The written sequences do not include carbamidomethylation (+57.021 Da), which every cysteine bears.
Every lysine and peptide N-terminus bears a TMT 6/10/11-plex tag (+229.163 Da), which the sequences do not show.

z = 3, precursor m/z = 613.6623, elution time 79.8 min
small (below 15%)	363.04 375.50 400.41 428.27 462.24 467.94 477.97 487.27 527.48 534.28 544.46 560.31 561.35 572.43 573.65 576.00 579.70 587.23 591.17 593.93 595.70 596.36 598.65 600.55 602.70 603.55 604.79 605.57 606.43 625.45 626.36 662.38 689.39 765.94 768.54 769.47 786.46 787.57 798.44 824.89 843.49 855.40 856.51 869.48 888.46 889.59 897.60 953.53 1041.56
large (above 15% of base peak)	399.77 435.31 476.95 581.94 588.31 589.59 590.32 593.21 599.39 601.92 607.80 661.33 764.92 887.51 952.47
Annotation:
- y4, 462.24
- y5 +Q, 590.32
- y6 +A, 661.33
- y7 +H, 798.44
- y7++, 399.77
- y8 +G, 855.40
- y8++, 428.27
- y9 +P, 952.47
- y9++, 476.95
- y10++ +T, 527.48
- y12++ +PT, 626.36
- b2 +WA, 487.27
- b3 +T, 588.31
- b5 +PT, 786.46
- b6 +T, 887.51
- b8 +PG, 1041.56
- b10++ +HA, 625.45
- b11++ +Q, 689.39
- b6-H2O, 869.48
- a3, 560.31
- prec-H2O+++, 607.80
- y5 13C, 591.17
- y6 13C, 662.38
- b5 13C, 787.57
- b6 13C, 888.46
- y9 13C, 953.53
First choice: WATPTTPGHAQSLSR
Estimated probability: 0.99
PTMs: only the fixed ones | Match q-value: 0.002 | Measured neutral mass: 1837.965 Da | Residues the ladder does not order: W1-A2, P4-T5, S12-R15

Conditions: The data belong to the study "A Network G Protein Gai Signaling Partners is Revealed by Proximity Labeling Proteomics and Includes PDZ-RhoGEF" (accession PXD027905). The sample material stems from Homo sapiens. Protease for the digest: trypsin. Fragmentation: CID; instrument: Orbitrap Fusion. Expect fragment mass errors of up to 0.5 m/z.